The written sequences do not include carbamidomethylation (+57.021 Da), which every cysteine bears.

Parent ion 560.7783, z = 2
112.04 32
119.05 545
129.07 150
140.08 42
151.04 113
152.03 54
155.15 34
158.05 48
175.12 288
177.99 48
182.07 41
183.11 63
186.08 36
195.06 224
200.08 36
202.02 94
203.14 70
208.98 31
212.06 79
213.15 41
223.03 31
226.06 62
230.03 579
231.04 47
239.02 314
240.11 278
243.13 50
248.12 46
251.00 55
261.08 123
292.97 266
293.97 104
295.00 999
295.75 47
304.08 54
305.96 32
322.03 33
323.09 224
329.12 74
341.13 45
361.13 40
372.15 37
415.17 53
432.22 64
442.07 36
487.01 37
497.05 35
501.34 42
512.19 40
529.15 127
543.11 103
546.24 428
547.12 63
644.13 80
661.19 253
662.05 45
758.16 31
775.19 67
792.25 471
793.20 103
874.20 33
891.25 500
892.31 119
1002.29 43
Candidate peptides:
1. TQVMDNKER (prob. 0.99)
Mods: none; Formula: C44H77N15O17S; Mass error: +6.9 ppm; Share of listed intensity explained: 43%; Backbone bonds with an ion: 7 of 8; Protein: Uncharacterized protein ORF85 (ORF85, F1D1A7); Protein positions: 308-316
Peak identities: b2 (230.03), y7 (891.25), y6 (792.25), y4 (546.24), y1 (175.12), y5 (661.19), y4-NH3 (529.15), y7 isotope (892.31), y6 isotope (793.20), a2 (202.02), y5-NH3 (644.13), b2-H2O (212.06), b3 (329.12), y6-NH3 (775.19), y3 (432.22), y4 isotope (547.12), y2 (304.08), y3-NH3 (415.17), y1-NH3 (158.05), y5 isotope (662.05), b4-H2O (442.07)

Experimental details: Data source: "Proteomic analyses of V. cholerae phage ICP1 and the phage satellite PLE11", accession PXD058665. Species in the dataset: Vibrio cholerae O1 biovar El Tor str. N16961 and Vibrio phage ICP1_2006_E. Recorded for this sample: strain: ICP1_2006_Dha_E deltaCRISPR deltacas2-3; material: purified ICP1 virions; genotype: PLE-negative host; treatment: infection with ICP1_2006_Dha_E deltaCRISPR deltacas2-3 at MOI 2.5. Protease: trypsin. The spectra come from Orbitrap Fusion Lumos, and fragmentation was by HCD. Low-resolution MS/MS; allow 0.5 m/z on fragment masses.